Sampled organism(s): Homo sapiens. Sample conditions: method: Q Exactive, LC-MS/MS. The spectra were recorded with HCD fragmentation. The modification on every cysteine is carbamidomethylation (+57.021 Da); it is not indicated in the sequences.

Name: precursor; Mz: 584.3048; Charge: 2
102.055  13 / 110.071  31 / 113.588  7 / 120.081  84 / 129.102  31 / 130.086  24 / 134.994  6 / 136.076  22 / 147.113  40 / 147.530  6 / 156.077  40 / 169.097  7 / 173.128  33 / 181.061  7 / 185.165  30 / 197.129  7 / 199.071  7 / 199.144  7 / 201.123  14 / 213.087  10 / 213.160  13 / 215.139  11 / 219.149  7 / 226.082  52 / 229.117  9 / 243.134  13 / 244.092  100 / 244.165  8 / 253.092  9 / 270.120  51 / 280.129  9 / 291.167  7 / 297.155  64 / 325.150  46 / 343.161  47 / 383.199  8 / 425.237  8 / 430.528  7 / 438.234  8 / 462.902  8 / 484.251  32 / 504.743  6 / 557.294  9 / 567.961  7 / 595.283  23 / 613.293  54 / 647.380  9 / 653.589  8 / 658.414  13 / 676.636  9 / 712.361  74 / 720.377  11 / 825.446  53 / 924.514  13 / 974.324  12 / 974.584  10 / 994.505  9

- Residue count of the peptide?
  A total of 10 residues.

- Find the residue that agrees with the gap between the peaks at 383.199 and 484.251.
  With a residue mass of 101.048, threonine (T) matches the gap of 101.052.

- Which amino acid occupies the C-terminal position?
  Histidine (H).

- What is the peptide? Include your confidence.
  ENVLVETLNH
Estimated probability: 0.99

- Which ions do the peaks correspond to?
  156.077 [y1]; 270.120 [y2]; 383.199 [y3]; 484.251 [y4]; 613.293 [y5]; 712.361 [y6]; 825.446 [y7]; 924.514 [y8]; 244.092 [b2]; 343.161 [b3]; 253.092 [y2-NH3]; 595.283 [y5-H2O]; 226.082 [b2-H2O]; 325.150 [b3-H2O]; 438.234 [b4-H2O]; 102.055 [a1]; 185.165 [internal VL-CO]; 197.129 [internal TL-H2O]; 201.123 [internal VE-CO]; 213.160 [internal VL]; 215.139 [internal TL]; 229.117 [internal VE]; 110.071 [imm(H)]